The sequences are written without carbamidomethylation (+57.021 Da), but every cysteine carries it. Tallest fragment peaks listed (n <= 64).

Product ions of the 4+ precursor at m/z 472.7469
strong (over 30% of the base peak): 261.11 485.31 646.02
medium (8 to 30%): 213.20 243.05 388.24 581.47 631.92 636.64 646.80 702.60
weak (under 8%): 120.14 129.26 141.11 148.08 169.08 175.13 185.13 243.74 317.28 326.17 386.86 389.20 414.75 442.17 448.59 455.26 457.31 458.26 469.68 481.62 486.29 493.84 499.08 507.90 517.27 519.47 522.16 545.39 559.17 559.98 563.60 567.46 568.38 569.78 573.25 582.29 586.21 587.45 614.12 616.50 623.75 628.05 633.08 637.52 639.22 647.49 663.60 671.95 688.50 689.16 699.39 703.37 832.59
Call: NRVEREETFELPAAAR
Confidence: near certain, 99%
Molecular formula: C80H130N26O27
Calculated monoisotopic mass: 1886.9599 Da
Intensity explained: 46%
Residues the ladder does not order: N1-T8
Labelled peaks: 646.02 (b10++), 485.31 (y5), 243.05 (y5++ or a2), 702.60 (b11++), 388.24 (y4), 581.47 (b9++), 486.29 (y5 isotope), 317.28 (y3), 175.13 (y1), 507.90 (b8++), 120.14 (imm. F)

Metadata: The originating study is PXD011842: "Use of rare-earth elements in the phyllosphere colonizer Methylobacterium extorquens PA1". The sample was taken from Methylorubrum extorquens PA1. Experimental condition: strain: PA1; material: bacterial cells. Proteolysis was carried out with trypsin. Fragmentation was carried out by HCD, with Orbitrap Fusion as the instrument. Fragment tolerance: 0.5 m/z.